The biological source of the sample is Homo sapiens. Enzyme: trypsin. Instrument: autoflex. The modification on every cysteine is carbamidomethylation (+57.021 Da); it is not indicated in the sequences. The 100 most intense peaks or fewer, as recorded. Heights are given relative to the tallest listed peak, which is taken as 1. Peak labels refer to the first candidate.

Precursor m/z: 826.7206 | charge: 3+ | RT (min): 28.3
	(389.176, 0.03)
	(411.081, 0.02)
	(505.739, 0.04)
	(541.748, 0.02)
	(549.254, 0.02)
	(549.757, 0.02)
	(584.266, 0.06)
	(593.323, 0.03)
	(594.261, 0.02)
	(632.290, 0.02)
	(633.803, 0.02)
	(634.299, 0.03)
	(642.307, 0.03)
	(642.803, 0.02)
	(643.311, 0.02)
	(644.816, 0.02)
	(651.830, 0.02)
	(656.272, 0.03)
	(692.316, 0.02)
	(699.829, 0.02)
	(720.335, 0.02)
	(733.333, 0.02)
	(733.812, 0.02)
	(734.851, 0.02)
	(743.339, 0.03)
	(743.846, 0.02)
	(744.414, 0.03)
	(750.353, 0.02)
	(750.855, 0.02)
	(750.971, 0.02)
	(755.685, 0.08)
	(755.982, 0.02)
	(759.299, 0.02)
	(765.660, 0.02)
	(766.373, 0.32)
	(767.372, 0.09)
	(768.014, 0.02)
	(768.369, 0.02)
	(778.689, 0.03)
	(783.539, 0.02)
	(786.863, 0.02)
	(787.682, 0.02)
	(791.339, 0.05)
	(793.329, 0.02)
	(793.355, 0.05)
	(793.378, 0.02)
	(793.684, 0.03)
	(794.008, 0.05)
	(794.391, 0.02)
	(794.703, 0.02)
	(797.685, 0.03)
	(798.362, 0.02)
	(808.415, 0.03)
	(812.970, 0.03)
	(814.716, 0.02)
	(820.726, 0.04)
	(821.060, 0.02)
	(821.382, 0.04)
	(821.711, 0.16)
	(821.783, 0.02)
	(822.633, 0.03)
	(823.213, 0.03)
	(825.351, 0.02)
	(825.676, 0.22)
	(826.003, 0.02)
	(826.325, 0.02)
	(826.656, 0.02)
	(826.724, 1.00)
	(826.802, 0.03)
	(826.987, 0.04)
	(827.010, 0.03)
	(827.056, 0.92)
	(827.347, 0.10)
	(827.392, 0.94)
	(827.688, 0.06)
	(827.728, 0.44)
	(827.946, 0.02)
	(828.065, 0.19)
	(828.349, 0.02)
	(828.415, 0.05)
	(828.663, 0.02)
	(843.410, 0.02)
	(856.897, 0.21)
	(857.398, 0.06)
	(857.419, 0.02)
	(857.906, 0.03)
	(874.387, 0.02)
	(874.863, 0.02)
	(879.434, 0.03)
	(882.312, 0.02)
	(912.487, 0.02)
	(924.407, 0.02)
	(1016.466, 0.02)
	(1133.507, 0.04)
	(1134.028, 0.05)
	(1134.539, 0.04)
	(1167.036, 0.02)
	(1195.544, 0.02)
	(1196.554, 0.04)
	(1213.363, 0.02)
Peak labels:
- b9(2+), 505.739
- b10(2+), 549.254
- b10(2+) iso1, 549.757
- b11-17(2+), 584.266
- b12-98(2+), 593.323
- b12-17(2+), 633.803
- b12-17(2+) iso1, 634.299
- b12(2+), 642.307
- b12(2+) iso1, 642.803
- b13(2+), 699.829
- y14(2+), 734.851
- b14(2+), 743.339
- b14(2+) iso1, 743.846
- b7-98, 744.414
- y21(3+), 755.685
- y7, 766.373
- y7 iso1, 767.372
- y7 iso2, 768.369
- b15-18(2+), 791.339
- precursor-18(3+), 820.726
- precursor-18(3+) iso1, 821.060
- precursor(3+), 826.724
- b16(2+), 856.897
- b16(2+) iso1, 857.398
- b16(2+) iso2, 857.906
- b9-98, 912.487
- y11, 1195.544
Peptide: VNPHKVS(ph)PASSVDSNIPSSQGYK
Certainty: highly likely
Bond coverage: 7 of 22 | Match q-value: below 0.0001 | Taxon: Homo sapiens | Order taken from the database: V1-N2, P3-A9, S11-V12, N15-I16, P17-K23